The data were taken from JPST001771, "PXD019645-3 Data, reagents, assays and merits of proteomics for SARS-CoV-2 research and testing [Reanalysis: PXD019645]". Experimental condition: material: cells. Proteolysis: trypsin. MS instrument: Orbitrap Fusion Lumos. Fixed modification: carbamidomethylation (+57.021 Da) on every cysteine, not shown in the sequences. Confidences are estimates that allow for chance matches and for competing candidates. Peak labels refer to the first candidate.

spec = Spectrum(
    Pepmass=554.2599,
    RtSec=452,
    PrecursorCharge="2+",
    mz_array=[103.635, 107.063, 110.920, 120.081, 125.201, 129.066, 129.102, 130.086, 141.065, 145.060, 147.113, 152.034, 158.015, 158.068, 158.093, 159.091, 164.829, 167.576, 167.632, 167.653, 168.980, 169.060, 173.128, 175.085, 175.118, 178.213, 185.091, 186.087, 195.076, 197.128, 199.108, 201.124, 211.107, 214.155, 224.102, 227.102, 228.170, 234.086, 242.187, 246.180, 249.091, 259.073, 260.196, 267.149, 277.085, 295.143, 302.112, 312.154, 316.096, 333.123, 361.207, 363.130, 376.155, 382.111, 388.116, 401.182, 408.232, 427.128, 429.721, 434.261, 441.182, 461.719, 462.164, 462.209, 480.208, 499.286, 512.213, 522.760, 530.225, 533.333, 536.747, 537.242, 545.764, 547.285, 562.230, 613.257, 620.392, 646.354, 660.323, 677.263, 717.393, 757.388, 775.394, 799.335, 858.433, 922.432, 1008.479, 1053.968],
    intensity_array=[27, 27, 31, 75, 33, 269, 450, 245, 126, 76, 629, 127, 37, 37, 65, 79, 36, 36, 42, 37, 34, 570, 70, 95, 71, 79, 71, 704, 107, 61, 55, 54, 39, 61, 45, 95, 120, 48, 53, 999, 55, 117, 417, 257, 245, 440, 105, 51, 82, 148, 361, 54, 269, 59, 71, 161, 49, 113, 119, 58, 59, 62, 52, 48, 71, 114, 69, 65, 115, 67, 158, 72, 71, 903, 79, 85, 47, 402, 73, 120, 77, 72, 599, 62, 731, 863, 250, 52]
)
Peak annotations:
147.113  y1+ +K
246.180  y2+ +V
361.207  y3+ +D
547.285  y4+ +W
646.354  y5+ +V
775.394  y6+ +E
922.432  y7+ +M(ox)
461.719  y7++
186.087  b2+ +GQ
333.123  b3+ +M(ox)
462.164  b4+ +E
129.102  y1-H2O+
130.086  y1-NH3+
228.170  y2-H2O+
757.388  y6-H2O+
858.433  y7-CH4SO+
429.721  y7-CH4SO++
169.060  b2-NH3+
316.096  b3-NH3+
158.093  a2+
249.091  internal M(ox)E-CO
259.073  internal M(ox)E-H2O
277.085  internal M(ox)E
302.112  internal WD
376.155  internal M(ox)EV
401.182  internal VWD
530.225  internal EVWD
562.230  internal M(ox)EVW
159.091  imm(W)
First choice: GQM(ox)EVWDVK, 99%
Mods: oxidation on M3; Cleavages seen: 7 of 8; Measured neutral mass: 1106.505 Da